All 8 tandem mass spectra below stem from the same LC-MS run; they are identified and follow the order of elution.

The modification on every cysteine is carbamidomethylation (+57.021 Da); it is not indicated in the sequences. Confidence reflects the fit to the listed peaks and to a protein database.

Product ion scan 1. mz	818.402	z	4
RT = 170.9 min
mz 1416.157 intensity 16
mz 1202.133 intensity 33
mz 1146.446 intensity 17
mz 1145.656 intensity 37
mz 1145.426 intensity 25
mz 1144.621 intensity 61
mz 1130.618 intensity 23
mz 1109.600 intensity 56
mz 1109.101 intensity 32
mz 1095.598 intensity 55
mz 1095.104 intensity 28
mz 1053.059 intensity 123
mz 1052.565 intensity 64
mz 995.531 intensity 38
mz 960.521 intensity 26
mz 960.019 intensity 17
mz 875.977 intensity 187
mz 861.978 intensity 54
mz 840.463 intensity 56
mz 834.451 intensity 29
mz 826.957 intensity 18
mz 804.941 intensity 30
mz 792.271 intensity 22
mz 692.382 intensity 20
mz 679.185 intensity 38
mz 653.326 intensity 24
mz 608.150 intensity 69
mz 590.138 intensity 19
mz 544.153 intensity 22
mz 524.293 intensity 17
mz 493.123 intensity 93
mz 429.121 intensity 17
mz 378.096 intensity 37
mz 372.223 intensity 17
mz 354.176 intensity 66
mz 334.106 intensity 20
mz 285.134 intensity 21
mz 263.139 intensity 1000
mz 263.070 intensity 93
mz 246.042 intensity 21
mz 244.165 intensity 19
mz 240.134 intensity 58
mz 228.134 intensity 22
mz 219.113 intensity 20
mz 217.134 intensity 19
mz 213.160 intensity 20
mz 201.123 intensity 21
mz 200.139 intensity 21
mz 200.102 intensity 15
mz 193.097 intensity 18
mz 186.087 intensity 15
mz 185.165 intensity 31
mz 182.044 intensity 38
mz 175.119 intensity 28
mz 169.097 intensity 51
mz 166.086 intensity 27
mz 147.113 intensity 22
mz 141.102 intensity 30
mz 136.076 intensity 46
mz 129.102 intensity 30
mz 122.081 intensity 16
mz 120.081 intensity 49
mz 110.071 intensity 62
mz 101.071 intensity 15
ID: APAQRPAAAPQRPAPQAAPAANLADM(+15.99)DDDIPF, 99%
Monoisotopic mass: 3269.5888 Da; Bonds covered: 16 of 31; Protein match: Single-stranded DNA-binding protein (ssb, P66847); Measured neutral mass: 3269.579 Da
Explained peaks: 101.071: Q immonium | 120.081: F immonium | 141.102: a(2) | 166.086: y(1) | 169.097: b(2) | 186.087: int AN | 200.102: int AQ | 200.139: int NL-CO | 228.134: int NL | 240.134: b(3) | 263.070: int DM(+15.99) | 263.139: y(2) | 334.106: int ADM(+15.99) | 354.176: int PAAN | 378.096: int DM(+15.99)D | 493.123: int DM(+15.99)DD | 524.293: b(5) | 692.382: b(7) | 804.941: b(16)++ | 834.451: b(9) | 840.463: b(17)++ | 875.977: b(18)++ | 960.019: b(20)++ | 960.521: b(20)++ isotope | 995.531: b(21)++ | 1052.565: b(22)++ | 1053.059: b(22)++ isotope | 1109.101: b(23)++ | 1109.600: b(23)++ isotope | 1144.621: b(24)++ | 1202.133: b(25)++

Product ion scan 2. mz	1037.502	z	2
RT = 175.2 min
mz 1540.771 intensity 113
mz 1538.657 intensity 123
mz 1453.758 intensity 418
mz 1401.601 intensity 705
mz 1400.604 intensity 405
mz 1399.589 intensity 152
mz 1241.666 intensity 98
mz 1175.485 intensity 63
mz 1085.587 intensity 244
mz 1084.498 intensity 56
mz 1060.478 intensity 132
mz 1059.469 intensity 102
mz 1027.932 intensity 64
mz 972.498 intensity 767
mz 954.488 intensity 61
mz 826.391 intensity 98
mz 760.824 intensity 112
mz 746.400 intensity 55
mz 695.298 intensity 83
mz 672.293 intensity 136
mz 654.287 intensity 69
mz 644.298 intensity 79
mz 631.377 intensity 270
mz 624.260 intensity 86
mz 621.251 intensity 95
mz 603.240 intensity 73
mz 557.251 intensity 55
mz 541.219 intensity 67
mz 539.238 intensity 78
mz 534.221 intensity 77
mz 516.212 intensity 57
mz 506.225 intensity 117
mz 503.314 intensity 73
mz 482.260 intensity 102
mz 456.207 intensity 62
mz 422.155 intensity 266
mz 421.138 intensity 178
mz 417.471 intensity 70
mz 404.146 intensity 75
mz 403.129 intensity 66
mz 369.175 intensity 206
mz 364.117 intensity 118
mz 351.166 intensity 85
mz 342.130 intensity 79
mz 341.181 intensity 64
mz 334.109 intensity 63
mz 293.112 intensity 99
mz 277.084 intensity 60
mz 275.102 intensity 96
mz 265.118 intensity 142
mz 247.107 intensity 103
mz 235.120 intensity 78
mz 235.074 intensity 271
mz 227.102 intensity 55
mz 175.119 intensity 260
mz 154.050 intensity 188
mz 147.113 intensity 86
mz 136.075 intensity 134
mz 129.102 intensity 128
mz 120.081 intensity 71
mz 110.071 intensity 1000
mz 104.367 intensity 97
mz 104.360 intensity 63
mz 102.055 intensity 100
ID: SM(+15.99)EGLSPDGVIPEDGAATALK, 99%
Monoisotopic mass: 2072.9936 Da; Bonds covered: 12 of 20; Protein match: NMT1/THI5-like protein (L490_1216, A0ABR4R9L3); Measured neutral mass: 2072.989 Da
Explained peaks: 102.055: E immonium | 129.102: y(1)-H2O | 147.113: y(1) | 235.074: b(2) | 334.109: int M(+15.99)EG | 342.130: int PED | 364.117: b(3) | 369.175: int PDGV | 403.129: b(4)-H2O | 421.138: b(4) | 482.260: int PDGVI | 503.314: y(5) | 506.225: a(5) | 516.212: b(5)-H2O | 534.221: b(5) | 603.240: b(6)-H2O | 621.251: b(6) | 631.377: y(7) | 746.400: y(8) | 954.488: y(10)-H2O | 972.498: y(10) | 1084.498: b(11)-H2O | 1085.587: y(11) | 1241.666: y(13) | 1453.758: y(15) | 1540.771: y(16)

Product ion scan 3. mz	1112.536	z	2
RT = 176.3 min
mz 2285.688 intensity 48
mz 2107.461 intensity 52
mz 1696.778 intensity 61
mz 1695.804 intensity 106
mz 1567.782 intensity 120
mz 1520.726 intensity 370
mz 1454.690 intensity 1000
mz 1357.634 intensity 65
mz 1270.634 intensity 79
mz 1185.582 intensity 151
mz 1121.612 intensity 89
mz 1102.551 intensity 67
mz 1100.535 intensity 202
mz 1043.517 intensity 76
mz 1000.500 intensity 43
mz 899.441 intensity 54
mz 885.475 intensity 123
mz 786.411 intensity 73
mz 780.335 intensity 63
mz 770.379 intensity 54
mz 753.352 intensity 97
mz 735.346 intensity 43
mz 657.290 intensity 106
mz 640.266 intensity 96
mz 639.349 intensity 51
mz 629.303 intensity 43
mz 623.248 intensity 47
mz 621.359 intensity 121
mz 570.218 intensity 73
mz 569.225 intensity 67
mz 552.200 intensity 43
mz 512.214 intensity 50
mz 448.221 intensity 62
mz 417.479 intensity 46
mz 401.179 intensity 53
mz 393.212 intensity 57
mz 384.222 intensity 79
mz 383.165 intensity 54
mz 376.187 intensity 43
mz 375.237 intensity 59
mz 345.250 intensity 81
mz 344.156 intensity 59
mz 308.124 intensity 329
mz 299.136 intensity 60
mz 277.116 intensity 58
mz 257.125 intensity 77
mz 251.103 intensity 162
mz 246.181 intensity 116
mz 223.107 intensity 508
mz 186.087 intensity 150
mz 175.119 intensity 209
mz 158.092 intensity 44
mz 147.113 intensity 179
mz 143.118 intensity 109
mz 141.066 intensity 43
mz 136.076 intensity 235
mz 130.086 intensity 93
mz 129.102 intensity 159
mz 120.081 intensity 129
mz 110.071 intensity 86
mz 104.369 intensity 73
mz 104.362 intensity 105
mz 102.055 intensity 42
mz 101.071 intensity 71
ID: ANASGQGALPGDGQDVFTYTVR, 99%
Monoisotopic mass: 2223.0556 Da; Bonds covered: 15 of 21; Protein match: Type I secretion C-terminal target domain protein, VC_A0849 subclass family (L490_0941, A0ABR4RGS8); Measured neutral mass: 2223.057 Da
Explained peaks: 101.071: Q immonium | 120.081: F immonium | 136.076: Y immonium | 158.092: a(2) | 175.119: y(1) | 186.087: b(2) | 257.125: b(3) | 344.156: b(4) | 375.237: y(3) | 383.165: b(5)-H2O | 401.179: b(5) | 512.214: b(6)-NH3 | 569.225: b(7)-NH3 | 570.218: int PGDGQD | 629.303: a(8) | 639.349: y(5) | 640.266: b(8)-NH3 | 657.290: b(8) | 753.352: b(9)-NH3 | 770.379: b(9) | 786.411: y(6) | 885.475: y(7) | 1000.500: y(8) | 1185.582: y(10) | 1357.634: y(12) | 1454.690: y(13) | 1567.782: y(14) | 1695.804: y(16)

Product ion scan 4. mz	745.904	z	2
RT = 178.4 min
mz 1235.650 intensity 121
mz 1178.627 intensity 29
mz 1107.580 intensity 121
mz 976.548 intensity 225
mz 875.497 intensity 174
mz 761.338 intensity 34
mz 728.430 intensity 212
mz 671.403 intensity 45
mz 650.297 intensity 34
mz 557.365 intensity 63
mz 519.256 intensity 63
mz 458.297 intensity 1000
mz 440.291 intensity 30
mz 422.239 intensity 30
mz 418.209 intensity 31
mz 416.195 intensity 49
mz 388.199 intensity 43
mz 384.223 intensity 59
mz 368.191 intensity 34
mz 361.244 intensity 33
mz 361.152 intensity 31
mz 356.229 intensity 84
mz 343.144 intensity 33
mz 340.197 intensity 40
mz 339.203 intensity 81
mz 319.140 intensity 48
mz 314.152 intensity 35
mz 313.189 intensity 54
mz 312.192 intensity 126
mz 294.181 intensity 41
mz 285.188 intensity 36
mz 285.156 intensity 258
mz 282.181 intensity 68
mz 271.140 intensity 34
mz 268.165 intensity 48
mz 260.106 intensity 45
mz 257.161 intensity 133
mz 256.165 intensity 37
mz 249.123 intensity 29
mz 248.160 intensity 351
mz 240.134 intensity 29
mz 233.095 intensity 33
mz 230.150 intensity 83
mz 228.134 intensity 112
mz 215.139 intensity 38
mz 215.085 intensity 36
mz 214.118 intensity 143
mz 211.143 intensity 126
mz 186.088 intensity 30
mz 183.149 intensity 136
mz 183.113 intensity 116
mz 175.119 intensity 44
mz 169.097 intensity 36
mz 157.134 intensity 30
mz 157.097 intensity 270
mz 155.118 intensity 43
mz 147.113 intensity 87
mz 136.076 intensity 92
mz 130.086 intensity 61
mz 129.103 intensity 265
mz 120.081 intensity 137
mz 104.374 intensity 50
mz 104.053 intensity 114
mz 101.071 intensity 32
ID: VGVGAMTFGNVPITK, 99%
Monoisotopic mass: 1489.7963 Da; Bonds covered: 13 of 14; Protein match: NMT1/THI5-like protein (L490_0930, A0ABR4RGM3); Measured neutral mass: 1489.793 Da
Explained peaks: 104.053: M immonium | 120.081: F immonium | 129.103: a(2) | 130.086: y(1)-NH3 | 147.113: y(1) | 157.097: b(2) | 183.149: int PI-CO | 211.143: int PI | 214.118: int NV | 215.085: int MT-H2O | 215.139: int IT | 228.134: int VGA | 230.150: y(2)-H2O | 233.095: int MT | 248.160: y(2) | 249.123: int TF | 256.165: b(3) | 260.106: int GAM | 271.140: int GNV | 285.156: int GVGA | 294.181: int PIT-H2O | 312.192: int PIT | 313.189: b(4) | 319.140: int FGN | 356.229: a(5) | 361.152: int GAMT | 361.244: y(3) | 368.191: int GNVP | 384.223: b(5) | 418.209: int FGNV | 440.291: y(4)-H2O | 458.297: y(4) | 557.365: y(5) | 671.403: y(6) | 728.430: y(7) | 875.497: y(8) | 976.548: y(9) | 1107.580: y(10) | 1178.627: y(11) | 1235.650: y(12)

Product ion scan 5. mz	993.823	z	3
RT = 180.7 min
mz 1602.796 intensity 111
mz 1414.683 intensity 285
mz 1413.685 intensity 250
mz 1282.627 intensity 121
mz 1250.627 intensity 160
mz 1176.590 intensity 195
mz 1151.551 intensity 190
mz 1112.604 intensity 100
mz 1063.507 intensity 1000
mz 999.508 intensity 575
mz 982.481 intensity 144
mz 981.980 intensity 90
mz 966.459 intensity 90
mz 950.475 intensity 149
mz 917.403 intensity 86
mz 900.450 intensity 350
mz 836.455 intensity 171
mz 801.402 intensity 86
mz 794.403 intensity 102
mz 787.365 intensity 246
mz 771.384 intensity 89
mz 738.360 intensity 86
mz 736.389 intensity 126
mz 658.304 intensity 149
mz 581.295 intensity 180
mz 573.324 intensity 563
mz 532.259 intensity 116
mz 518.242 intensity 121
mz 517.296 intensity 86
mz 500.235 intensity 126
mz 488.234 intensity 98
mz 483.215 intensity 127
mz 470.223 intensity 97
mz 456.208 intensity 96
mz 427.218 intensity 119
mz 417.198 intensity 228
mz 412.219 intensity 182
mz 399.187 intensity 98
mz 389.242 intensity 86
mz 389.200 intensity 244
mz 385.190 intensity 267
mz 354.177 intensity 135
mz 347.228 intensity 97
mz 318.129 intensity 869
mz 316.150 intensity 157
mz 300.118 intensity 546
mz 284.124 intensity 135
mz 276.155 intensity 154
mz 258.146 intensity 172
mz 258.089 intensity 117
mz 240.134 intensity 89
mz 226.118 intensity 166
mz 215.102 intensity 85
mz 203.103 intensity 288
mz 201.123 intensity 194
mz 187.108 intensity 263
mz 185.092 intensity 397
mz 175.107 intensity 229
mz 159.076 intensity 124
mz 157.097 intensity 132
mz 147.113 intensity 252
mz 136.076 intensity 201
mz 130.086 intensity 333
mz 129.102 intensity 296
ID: TTDVTGTIDLPADKEM(+15.99)VLPGDNVSM(+15.99)TVK, 90%
Monoisotopic mass: 2978.4464 Da; Bonds covered: 12 of 27; Protein match: Elongation factor Tu (tuf1, Q79G84); Measured neutral mass: 2978.447 Da
Explained peaks: 129.102: y(1)-H2O | 130.086: y(1)-NH3 | 147.113: y(1) | 159.076: int TG | 175.107: a(2) | 185.092: b(2)-H2O | 187.108: int VS | 201.123: int VT | 203.103: b(2) | 215.102: int DV | 240.134: int KE-H2O | 258.146: int KE | 284.124: int PAD | 300.118: b(3)-H2O | 316.150: int TDV | 318.129: b(3) | 347.228: y(3) | 389.200: a(4) | 399.187: b(4)-H2O | 412.219: int PADK | 417.198: b(4) | 483.215: int PGDNV | 500.235: b(5)-H2O | 517.296: y(5)-CH4SO | 518.242: b(5) | 532.259: y(10)++ | 581.295: y(5) | 658.304: b(7)-H2O | 771.384: b(8)-H2O | 794.403: y(7) | 950.475: b(18)-NH3++ | 966.459: y(9) | 981.980: y(18)++ | 982.481: y(18)++ isotope | 999.508: b(10)-H2O | 1063.507: y(10) | 1176.590: y(11) | 1282.627: b(13)-H2O

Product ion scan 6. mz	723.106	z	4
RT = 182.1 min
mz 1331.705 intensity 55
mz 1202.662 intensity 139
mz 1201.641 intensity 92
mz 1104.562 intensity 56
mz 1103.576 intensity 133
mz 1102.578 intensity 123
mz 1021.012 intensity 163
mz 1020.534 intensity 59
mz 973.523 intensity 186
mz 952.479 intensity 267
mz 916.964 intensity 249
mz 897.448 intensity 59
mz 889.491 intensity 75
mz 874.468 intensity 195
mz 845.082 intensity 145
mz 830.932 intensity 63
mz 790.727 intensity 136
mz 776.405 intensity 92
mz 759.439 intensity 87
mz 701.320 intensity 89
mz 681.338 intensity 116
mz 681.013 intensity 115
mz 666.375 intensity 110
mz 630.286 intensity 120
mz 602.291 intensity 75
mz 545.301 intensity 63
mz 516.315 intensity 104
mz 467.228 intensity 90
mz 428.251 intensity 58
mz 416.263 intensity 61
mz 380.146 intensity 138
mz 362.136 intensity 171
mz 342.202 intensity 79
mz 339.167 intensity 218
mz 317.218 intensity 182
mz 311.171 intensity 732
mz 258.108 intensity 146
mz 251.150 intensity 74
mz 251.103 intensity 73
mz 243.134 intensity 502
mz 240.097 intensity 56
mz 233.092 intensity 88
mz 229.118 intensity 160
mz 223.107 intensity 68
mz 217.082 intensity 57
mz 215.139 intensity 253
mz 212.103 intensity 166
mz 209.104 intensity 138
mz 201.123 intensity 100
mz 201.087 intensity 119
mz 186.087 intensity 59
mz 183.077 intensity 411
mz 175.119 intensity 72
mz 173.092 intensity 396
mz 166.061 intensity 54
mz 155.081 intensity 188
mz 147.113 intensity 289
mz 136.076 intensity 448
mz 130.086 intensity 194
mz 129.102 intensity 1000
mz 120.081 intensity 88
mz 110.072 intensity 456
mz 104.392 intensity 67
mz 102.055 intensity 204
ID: EAGVYSEIHAGDVDDAFVRDQVAQGLK, 90%
Monoisotopic mass: 2888.3941 Da; Bonds covered: 12 of 26; Protein match: GMP synthase [glutamine-hydrolyzing] (guaA, Q7WK13); Measured neutral mass: 2888.395 Da
Explained peaks: 102.055: a(1) | 110.072: H immonium | 120.081: F immonium | 129.102: y(1)-H2O | 130.086: y(1)-NH3 | 136.076: Y immonium | 147.113: y(1) | 173.092: a(2) | 183.077: b(2)-H2O | 186.087: int QG | 201.087: b(2) | 209.104: int HA | 215.139: int EI-CO | 217.082: int SE | 223.107: int YS-CO | 233.092: int YS-H2O | 240.097: b(3)-H2O | 243.134: int EI | 251.103: int YS | 251.150: int IH | 258.108: b(3) | 317.218: y(3) | 339.167: b(4)-H2O | 362.136: int YSE-H2O | 380.146: int YSE | 428.251: y(4)-NH3 | 467.228: int SEIH | 516.315: y(5) | 666.375: y(12)++ | 681.013: y(19)+++ | 790.727: y(22)+++ | 830.932: y(15)++ | 845.082: y(23)+++ | 916.964: y(17)++ | 952.479: y(18)++ | 1021.012: y(19)++

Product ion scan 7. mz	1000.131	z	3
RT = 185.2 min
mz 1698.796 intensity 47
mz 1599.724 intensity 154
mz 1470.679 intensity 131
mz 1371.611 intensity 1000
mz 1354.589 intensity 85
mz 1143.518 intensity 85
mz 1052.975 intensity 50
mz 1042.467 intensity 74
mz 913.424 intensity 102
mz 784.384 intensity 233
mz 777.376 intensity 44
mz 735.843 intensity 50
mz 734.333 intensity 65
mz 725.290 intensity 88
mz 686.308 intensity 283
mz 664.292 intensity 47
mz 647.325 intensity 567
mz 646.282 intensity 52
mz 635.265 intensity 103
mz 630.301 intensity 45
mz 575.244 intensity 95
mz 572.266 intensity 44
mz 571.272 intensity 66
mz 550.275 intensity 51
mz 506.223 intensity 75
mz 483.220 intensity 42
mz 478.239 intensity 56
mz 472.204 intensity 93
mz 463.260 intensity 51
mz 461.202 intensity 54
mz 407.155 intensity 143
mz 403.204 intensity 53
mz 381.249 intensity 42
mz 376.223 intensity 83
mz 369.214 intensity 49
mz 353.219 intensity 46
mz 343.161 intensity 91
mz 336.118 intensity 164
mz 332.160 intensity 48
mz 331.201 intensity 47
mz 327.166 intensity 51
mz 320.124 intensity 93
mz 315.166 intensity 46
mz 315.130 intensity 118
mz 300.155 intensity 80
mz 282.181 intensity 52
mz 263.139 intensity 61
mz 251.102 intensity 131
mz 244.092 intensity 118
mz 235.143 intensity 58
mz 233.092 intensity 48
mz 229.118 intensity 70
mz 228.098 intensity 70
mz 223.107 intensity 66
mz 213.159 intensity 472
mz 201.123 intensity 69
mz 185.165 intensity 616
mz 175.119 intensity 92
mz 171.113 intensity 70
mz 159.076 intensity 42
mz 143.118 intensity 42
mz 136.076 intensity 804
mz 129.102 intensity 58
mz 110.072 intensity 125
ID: LVYSSSASVYGDAVEVPMTEEHPFNNR, 99%
Monoisotopic mass: 2997.3815 Da; Bonds covered: 16 of 26; Protein match: 3-beta hydroxysteroid dehydrogenase/isomerase family protein (L490_4978, A0ABR4RIZ2); Measured neutral mass: 2997.371 Da
Explained peaks: 110.072: H immonium | 136.076: Y immonium | 143.118: int AV-CO | 159.076: int SA | 171.113: int AV | 175.119: y(1) | 185.165: a(2) | 201.123: int VE-CO | 213.159: b(2) | 223.107: int YS-CO | 229.118: int VE | 233.092: int YS-H2O | 235.143: int VY-CO | 244.092: int GDA | 251.102: int YS | 263.139: int VY | 300.155: int AVE | 336.118: int YGD | 343.161: int GDAV | 376.223: b(3) | 403.204: y(3) | 407.155: int YGDA | 463.260: b(4) | 550.275: y(4) | 572.266: y(9)++ | 630.301: y(5)-NH3 | 647.325: y(5) | 686.308: y(11)++ | 725.290: int PMTEEH | 735.843: y(12)++ | 777.376: b(8)-H2O | 784.384: y(6) | 913.424: y(7) | 1042.467: y(8) | 1052.975: y(18)++ | 1143.518: y(9) | 1354.589: y(11)-NH3 | 1371.611: y(11) | 1470.679: y(12) | 1599.724: y(13) | 1698.796: y(14)

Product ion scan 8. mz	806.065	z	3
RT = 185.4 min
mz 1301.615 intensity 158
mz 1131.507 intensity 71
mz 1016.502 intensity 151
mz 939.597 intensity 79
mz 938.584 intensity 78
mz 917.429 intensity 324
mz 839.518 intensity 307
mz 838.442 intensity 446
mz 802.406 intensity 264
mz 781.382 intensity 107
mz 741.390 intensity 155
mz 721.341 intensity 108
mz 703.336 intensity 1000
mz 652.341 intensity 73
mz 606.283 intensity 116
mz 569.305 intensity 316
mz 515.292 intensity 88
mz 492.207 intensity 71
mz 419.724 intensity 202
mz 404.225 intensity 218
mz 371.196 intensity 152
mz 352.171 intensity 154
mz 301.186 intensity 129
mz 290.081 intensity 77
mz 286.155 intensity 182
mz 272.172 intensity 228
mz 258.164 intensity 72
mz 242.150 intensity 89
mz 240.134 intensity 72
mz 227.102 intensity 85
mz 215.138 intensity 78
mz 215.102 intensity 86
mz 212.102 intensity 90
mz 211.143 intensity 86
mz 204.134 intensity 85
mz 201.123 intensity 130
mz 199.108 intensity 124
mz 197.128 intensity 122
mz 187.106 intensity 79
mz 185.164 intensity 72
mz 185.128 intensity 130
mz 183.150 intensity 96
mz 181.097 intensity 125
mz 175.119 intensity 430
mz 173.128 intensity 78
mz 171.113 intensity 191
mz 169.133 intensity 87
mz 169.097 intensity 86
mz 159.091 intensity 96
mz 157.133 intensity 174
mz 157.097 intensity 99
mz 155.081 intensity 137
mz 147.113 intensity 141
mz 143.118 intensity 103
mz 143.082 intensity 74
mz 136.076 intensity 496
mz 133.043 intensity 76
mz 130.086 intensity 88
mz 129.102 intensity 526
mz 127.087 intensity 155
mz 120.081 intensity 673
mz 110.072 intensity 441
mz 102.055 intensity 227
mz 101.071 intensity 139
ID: (-17.03)-QAEPTAENHLGLGVVDVPSDTQR, 90%
Monoisotopic mass: 2415.1666 Da; Bonds covered: 9 of 22; Protein match: Probable periplasmic serine endoprotease DegP-like (mucD, A0A0H3M188); Measured neutral mass: 2415.173 Da
Explained peaks: 101.071: Q immonium | 102.055: E immonium | 110.072: H immonium | 155.081: a(2) | 175.119: y(1) | 352.171: y(6)++ | 404.225: y(3) | 492.207: b(5)-H2O | 606.283: y(5) | 703.336: y(6) | 802.406: y(7) | 917.429: y(8) | 1016.502: y(9) | 1131.507: b(11) | 1301.615: b(13)

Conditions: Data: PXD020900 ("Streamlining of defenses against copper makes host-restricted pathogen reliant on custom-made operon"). The specimen is from Bordetella bronchiseptica. French press lysis; ultracentrifugation into soluble and insoluble fractions; short SDS-PAGE stacking, one gel slice per sample, in-gel trypsin digestion; nanoLC C18 500 mm, 170 min gradient; Q Exactive HCD top-15 DDA. Conditions of this sample: material: cells; medium: Stainer-Scholte medium. The digest was prepared with trypsin. Instrument = Q Exactive.